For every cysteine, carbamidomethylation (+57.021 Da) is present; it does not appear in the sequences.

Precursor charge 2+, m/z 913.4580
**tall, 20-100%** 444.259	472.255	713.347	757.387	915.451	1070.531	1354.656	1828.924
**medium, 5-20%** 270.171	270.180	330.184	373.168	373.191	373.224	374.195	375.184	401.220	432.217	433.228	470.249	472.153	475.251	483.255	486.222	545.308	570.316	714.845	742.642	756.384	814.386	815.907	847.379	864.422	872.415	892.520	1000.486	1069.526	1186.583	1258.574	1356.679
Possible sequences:
1) VVAMAPADAKDPDLDAAR (prob. 99%)
Modifications: none | Mass error: -1.4 ppm | Bond coverage: 10 of 17 | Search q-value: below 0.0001 | Protein match: Thioredoxin (CCNA_00109, A0A0H3C5Z7) | Precursor neutral mass: 1824.901 Da | Residues the ladder does not order: P6-A7, D8-A9, P12-D13, D15-R18
Fragment ions:
- 1354.656: y13
- 757.387: y7
- 472.255: b5
- 713.347: y14²⁺
- 444.259: a5
- 401.220: b4
- 270.180: b3
- 432.217: y4
- 814.386: y16²⁺
- 373.191: int(VAMA)
- 1000.486: y9
- 1186.583: y11
- 373.224: a4
- 1069.526: b11
- 545.308: y5
- 872.415: y8
- 483.255: int(PADAK)

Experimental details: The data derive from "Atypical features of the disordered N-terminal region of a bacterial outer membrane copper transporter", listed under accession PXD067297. Source species: Caulobacter vibrioides NA1000. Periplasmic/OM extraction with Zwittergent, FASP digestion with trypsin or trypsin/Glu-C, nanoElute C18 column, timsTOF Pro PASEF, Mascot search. The sample: strain: NA1000; medium: PYE. The digest was prepared with trypsin. The mass spectrometer was timsTOF Pro.